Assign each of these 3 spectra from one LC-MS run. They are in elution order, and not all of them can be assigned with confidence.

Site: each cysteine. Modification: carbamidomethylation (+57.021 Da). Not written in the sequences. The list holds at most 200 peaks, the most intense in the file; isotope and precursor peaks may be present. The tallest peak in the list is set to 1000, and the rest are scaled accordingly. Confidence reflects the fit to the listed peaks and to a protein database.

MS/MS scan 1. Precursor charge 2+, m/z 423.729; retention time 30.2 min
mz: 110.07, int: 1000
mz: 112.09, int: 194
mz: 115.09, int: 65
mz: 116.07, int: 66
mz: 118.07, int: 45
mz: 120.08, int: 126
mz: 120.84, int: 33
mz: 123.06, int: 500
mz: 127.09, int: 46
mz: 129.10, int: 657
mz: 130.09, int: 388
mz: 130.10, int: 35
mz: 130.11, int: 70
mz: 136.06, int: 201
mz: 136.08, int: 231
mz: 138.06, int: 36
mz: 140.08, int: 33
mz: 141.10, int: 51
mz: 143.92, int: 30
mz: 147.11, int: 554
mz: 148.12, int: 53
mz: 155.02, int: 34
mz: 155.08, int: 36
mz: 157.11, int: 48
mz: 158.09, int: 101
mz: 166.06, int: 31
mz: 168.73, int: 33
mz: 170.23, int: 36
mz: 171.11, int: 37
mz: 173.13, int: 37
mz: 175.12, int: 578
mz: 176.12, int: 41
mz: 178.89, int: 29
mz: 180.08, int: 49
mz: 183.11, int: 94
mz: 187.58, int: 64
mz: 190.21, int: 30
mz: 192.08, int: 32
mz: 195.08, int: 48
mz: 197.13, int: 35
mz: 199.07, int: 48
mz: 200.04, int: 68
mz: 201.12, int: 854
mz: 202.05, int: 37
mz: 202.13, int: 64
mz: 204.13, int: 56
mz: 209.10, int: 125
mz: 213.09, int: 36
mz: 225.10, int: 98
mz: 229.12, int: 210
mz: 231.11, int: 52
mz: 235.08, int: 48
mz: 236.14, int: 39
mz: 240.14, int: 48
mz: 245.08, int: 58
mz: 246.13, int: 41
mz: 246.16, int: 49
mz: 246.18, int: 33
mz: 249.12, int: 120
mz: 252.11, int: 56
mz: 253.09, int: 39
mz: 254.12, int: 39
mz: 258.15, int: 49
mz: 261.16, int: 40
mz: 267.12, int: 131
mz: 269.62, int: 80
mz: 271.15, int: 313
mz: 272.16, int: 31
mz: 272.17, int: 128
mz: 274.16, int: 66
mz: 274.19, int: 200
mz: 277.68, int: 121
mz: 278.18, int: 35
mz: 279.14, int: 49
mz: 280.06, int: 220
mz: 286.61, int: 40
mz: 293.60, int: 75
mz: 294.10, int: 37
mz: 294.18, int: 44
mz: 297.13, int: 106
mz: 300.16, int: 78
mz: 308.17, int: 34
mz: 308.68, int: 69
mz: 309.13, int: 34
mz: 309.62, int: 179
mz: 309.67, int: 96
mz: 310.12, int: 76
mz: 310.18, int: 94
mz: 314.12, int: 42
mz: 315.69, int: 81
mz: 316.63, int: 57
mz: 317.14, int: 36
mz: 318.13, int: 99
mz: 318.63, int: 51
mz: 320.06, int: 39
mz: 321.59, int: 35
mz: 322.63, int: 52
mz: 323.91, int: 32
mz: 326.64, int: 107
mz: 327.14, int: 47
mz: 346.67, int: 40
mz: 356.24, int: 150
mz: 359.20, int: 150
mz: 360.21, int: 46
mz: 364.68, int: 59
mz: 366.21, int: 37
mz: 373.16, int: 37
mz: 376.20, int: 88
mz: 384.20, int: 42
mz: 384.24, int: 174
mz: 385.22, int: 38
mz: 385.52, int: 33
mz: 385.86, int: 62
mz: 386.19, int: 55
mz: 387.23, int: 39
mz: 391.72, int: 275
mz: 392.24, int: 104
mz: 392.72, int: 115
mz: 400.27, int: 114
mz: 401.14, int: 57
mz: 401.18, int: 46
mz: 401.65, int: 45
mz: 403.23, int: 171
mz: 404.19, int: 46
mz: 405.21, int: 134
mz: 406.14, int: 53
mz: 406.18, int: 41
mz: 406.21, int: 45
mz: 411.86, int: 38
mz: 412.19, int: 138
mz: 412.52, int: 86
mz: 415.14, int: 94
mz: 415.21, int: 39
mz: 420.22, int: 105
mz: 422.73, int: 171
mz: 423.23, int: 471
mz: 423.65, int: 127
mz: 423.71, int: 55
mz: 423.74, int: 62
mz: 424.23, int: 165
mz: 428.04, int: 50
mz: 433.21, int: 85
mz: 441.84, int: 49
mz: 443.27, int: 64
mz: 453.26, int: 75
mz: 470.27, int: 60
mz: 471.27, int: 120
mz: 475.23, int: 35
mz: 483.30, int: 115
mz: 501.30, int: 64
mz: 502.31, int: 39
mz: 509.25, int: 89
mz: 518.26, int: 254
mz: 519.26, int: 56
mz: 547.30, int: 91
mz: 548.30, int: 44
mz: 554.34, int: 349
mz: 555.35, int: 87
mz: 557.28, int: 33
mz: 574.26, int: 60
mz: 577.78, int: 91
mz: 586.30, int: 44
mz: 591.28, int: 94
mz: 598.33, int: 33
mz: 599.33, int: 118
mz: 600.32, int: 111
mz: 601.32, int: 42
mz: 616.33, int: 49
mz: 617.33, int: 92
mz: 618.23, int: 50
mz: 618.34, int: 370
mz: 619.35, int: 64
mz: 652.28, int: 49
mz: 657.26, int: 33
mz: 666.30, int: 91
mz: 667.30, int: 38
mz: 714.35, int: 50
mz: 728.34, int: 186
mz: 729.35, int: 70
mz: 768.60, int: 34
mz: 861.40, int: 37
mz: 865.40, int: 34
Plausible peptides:
* DLAM(+15.99)KPR (60%)
Peaks accounted for:
112.09 R-NH3 immonium
157.11 y1-H2O
158.09 y1-NH3
175.12 y1
176.12 y1 M+1
201.12 a2
202.13 a2 M+1
229.12 b2
272.17 y2
274.16 y4++
277.68 y5-CH4SO++
278.18 y5-CH4SO++ M+1
279.14 b5-H2O++
300.16 b3
309.67 y5++
366.21 y6++
400.27 y3
483.30 y4-CH4SO
547.30 y4
548.30 y4 M+1
554.34 y5-CH4SO
555.35 y5-CH4SO M+1
557.28 b5-H2O
618.34 y5
619.35 y5 M+1

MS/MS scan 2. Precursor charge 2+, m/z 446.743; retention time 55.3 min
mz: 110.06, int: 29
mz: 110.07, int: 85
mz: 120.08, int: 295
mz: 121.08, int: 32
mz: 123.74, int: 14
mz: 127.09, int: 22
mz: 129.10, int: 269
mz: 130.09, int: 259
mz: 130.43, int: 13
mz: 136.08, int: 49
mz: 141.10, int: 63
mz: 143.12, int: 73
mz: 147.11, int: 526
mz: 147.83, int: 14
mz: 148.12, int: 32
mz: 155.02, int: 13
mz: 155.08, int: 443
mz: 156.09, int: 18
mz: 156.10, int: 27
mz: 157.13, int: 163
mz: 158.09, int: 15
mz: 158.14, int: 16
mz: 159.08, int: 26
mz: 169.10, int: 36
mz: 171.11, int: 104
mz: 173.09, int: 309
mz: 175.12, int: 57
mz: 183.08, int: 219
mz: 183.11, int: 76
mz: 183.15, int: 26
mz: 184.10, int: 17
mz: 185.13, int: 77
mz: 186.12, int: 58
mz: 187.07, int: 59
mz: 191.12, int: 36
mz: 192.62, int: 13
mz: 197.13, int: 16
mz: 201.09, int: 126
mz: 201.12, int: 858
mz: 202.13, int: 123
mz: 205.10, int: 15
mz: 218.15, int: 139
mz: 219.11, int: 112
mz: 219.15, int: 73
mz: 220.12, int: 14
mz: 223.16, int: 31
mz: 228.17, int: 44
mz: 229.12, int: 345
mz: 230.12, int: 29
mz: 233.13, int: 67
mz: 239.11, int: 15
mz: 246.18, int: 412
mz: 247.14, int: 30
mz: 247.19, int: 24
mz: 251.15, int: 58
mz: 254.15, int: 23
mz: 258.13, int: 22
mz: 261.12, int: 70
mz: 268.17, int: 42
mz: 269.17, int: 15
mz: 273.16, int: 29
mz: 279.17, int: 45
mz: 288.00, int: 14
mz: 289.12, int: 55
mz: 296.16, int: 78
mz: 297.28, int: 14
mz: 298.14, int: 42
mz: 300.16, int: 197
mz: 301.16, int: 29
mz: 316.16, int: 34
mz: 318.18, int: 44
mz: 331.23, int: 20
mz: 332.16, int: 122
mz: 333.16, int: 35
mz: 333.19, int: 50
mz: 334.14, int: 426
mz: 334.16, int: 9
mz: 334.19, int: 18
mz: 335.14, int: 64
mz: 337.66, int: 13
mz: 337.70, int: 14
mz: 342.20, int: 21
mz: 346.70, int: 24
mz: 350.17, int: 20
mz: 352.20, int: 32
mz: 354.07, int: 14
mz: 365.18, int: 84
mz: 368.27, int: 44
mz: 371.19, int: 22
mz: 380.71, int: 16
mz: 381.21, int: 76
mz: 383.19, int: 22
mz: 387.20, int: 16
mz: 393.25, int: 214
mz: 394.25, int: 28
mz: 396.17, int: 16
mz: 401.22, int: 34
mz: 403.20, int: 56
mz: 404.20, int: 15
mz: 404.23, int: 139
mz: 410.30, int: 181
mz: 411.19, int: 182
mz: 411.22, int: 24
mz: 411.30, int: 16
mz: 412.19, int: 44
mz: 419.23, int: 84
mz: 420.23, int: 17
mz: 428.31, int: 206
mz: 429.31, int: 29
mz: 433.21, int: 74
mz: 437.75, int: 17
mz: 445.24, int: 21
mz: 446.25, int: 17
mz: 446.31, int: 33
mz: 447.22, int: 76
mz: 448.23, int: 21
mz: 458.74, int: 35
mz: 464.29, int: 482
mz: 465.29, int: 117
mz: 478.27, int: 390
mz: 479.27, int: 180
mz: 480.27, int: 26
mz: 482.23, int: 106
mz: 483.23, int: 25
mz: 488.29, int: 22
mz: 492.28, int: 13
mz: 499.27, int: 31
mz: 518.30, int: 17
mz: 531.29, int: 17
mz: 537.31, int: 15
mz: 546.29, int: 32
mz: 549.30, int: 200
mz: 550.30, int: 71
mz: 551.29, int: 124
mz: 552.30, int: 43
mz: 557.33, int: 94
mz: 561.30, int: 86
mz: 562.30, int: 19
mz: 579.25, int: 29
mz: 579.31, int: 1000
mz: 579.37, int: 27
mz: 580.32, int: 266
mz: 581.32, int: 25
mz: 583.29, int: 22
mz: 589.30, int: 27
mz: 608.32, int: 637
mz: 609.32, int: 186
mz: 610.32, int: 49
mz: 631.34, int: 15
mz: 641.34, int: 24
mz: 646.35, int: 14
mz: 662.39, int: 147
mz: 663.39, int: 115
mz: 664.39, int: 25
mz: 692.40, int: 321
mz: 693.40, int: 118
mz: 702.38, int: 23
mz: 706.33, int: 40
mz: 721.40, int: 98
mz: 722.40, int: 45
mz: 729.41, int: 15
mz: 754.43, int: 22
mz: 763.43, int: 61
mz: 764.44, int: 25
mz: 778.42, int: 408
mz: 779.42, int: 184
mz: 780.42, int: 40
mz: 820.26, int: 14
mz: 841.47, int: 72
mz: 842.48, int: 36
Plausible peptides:
* EALDAFVK (99%)
Modified residues: none; Formula: C41H65N9O13
Peaks accounted for:
120.08 F immonium
121.08 F immonium M+1
129.10 y1-H2O
130.09 y1-NH3
147.11 y1
148.12 y1 M+1
173.09 a2
183.08 b2-H2O
201.09 b2
228.17 y2-H2O
246.18 y2
247.19 y2 M+1
296.16 b3-H2O
300.16 int(ALD)
301.16 int(ALD) M+1
318.18 int(AFV)
334.14 int(DAF)
335.14 int(DAF) M+1
337.70 y6-H2O++
346.70 y6++
371.19 int(ALDA)
393.25 y3
394.25 y3 M+1
411.19 b4-H2O
412.19 b4-H2O M+1
433.21 int(DAFV)
447.22 int(LDAF)
448.23 int(LDAF) M+1
464.29 y4
465.29 y4 M+1
482.23 b5-H2O
483.23 b5-H2O M+1
561.30 y5-H2O
562.30 y5-H2O M+1
579.31 y5
580.32 y5 M+1
581.32 y5 M+2
692.40 y6
693.40 y6 M+1
763.43 y7
764.44 y7 M+1

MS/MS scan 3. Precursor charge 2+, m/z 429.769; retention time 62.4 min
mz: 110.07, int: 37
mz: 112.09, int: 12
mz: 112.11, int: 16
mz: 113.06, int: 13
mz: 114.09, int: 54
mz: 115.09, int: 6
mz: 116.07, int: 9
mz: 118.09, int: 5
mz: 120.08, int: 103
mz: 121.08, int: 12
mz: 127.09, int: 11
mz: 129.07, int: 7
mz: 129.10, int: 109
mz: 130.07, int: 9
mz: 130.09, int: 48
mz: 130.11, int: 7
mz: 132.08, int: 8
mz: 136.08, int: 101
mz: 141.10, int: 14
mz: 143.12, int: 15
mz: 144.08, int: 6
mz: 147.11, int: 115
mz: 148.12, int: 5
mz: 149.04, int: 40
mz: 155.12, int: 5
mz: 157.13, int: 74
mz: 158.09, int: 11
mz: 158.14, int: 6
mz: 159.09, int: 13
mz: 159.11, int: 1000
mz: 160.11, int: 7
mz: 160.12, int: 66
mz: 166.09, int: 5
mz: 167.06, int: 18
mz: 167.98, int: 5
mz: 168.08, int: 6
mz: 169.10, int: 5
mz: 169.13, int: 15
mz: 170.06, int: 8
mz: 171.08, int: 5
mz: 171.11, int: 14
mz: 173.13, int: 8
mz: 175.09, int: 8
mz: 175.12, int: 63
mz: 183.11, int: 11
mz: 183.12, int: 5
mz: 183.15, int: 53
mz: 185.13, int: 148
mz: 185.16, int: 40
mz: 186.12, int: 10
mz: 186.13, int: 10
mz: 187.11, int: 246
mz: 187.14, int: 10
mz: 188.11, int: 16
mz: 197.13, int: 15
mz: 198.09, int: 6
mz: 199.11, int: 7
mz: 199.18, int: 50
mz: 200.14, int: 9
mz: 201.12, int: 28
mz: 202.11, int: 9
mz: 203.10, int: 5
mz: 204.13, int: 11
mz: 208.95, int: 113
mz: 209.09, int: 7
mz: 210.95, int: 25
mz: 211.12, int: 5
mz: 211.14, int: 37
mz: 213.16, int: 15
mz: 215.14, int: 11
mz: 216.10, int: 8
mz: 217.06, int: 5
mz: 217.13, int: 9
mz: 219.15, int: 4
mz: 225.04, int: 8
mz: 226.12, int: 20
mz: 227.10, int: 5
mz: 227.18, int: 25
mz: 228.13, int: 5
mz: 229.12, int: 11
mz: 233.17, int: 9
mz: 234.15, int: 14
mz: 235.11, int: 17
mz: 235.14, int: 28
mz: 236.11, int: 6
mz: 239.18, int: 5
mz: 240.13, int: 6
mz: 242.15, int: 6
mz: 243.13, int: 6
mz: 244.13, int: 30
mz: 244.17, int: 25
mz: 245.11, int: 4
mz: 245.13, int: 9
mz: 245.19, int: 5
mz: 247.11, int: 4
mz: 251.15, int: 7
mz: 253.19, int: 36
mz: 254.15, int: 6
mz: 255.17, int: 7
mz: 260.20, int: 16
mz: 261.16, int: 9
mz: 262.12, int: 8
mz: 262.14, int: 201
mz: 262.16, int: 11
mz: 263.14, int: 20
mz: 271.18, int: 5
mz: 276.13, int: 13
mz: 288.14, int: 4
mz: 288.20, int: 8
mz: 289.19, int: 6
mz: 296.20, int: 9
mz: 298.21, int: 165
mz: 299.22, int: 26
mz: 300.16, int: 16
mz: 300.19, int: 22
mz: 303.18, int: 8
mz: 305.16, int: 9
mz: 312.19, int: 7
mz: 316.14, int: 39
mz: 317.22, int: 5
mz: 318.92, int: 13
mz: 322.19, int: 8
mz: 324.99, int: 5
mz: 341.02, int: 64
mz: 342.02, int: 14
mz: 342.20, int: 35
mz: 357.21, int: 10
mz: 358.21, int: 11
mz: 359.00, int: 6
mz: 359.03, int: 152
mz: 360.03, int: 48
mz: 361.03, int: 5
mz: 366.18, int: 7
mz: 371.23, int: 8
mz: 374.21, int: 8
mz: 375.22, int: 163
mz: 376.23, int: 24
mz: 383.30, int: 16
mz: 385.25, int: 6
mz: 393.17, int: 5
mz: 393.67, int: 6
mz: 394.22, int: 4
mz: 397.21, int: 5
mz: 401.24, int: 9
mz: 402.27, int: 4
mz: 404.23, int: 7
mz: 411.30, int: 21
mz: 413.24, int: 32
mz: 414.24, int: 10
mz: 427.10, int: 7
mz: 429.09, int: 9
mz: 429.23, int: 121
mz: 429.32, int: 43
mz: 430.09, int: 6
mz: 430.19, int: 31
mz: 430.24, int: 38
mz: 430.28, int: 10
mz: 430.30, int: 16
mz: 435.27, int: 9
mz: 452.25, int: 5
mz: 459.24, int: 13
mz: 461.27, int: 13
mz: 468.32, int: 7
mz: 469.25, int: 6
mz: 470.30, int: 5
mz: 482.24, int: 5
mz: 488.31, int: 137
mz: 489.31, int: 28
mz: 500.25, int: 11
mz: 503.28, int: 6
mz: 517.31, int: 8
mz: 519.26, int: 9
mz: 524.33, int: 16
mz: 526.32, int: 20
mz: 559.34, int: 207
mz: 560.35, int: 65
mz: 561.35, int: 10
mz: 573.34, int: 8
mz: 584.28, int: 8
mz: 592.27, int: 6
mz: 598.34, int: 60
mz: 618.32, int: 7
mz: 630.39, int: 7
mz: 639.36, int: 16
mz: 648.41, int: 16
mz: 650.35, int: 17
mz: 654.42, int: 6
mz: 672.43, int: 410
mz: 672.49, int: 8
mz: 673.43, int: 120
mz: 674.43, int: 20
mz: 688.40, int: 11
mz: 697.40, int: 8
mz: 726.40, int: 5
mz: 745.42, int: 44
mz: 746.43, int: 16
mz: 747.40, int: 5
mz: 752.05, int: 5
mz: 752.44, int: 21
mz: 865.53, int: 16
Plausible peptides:
* SVLALLDK (90%)
Modified residues: none; Formula: C39H71N9O12
Peaks accounted for:
129.10 y1-H2O
130.09 y1-NH3
130.11 y1-H2O M+1
147.11 y1
148.12 y1 M+1
157.13 int(LA-CO)
158.14 int(LA-CO) M+1
159.11 a2
160.12 a2 M+1
169.10 b2-H2O
185.13 int(LA)
185.16 int(VL-CO)
186.13 int(LA) M+1
187.11 b2
188.11 b2 M+1
199.18 int(LL-CO)
201.12 int(LD-CO)
213.16 int(VL)
227.18 int(LL)
229.12 int(LD)
244.13 y2-H2O
245.11 y2-NH3
245.13 y2-H2O M+1
262.14 y2
263.14 y2 M+1
298.21 int(LAL)
299.22 int(LAL) M+1
300.19 b3
342.20 int(LLD)
357.21 y3-H2O
371.23 b4
375.22 y3
376.23 y3 M+1
411.30 int(LALL)
413.24 int(ALLD)
414.24 int(ALLD) M+1
470.30 y4-H2O
488.31 y4
489.31 y4 M+1
559.34 y5
560.35 y5 M+1
561.35 y5 M+2
654.42 y6-H2O
672.43 y6
673.43 y6 M+1
674.43 y6 M+2

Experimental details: Sample source (organism): Dehalobacter restrictus. Enzymatic digestion was performed using trypsin. MS instrument: Orbitrap Exploris 480 | fragmentation: HCD.